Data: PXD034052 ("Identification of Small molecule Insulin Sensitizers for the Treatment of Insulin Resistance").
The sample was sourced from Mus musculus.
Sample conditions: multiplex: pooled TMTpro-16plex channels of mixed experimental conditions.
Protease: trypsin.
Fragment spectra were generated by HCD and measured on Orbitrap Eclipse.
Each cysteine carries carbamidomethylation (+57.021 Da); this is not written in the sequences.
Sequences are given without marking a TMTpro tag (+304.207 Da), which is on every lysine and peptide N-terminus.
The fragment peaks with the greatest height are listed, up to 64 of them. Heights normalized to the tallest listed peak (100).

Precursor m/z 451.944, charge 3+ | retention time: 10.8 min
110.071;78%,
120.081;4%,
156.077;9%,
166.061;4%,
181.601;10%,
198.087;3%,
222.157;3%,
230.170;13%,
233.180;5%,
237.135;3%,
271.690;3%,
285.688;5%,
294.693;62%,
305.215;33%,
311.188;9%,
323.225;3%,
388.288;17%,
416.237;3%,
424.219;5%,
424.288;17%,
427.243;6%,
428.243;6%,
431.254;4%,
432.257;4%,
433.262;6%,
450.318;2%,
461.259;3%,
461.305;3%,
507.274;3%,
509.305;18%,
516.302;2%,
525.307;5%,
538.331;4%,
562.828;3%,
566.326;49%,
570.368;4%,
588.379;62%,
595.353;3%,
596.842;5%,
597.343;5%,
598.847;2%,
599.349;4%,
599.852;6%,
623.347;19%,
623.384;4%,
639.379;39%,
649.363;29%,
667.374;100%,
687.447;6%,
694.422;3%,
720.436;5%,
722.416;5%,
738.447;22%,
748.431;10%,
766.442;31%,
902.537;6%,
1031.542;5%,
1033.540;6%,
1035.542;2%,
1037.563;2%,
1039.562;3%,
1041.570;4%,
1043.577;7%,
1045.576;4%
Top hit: FGGTVHK (95%)
Modifications: only the fixed ones
Formula: C50[13C]14H102N12[15N]4O15
Bond coverage: 5 of 6
Protein: GMP synthase [glutamine-hydrolyzing] (Gmps, Q3THK7)
Species: Mus musculus
Peaks accounted for:
ion	m/z
H immonium	110.071
F immonium	120.081
int. VH	237.135
y2++	294.693
intact tag	305.215
a1	424.288
b2	509.305
a3	538.331
b3	566.326
y2-H2O	570.368
y2	588.379
a4	639.379
b4-H2O	649.363
b4	667.374
y3	687.447
a5	738.447
b5-H2O	748.431
b5	766.442
y6	902.537